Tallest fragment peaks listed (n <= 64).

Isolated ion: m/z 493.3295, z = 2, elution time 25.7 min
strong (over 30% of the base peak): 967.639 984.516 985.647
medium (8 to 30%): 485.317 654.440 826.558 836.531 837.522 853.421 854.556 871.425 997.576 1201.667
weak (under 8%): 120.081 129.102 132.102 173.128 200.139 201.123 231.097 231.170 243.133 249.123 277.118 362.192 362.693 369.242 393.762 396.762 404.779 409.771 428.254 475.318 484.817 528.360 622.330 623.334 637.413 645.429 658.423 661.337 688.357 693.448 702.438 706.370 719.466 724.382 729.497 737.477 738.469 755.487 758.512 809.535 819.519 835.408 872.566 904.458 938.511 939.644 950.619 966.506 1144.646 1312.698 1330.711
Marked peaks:
132.10 y1
231.17 y2
369.24 b6-H2O++
484.82 precursor-NH3++
637.41 b5-NH3
654.44 b5
729.50 y6
737.48 b6-H2O
755.49 b6
826.56 a7
837.52 b7-NH3
854.56 b7
985.65 precursor
Shortlist:
1) QKRLKTVL (prob. 95%)
Formula: C44H84N14O11
Error: +0.0 ppm
Bond coverage: 4 of 7
Observed mass: 984.644 Da

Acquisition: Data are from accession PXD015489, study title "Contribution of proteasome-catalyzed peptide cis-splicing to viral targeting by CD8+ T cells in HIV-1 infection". The origin of the sample is Homo sapiens. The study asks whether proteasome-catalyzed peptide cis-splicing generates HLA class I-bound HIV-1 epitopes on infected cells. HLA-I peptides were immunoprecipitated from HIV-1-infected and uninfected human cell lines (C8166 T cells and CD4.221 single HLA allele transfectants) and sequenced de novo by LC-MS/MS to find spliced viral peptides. No enzymatic digestion preceded the measurement of these peptides. Mass spectrometer: Orbitrap Fusion Lumos.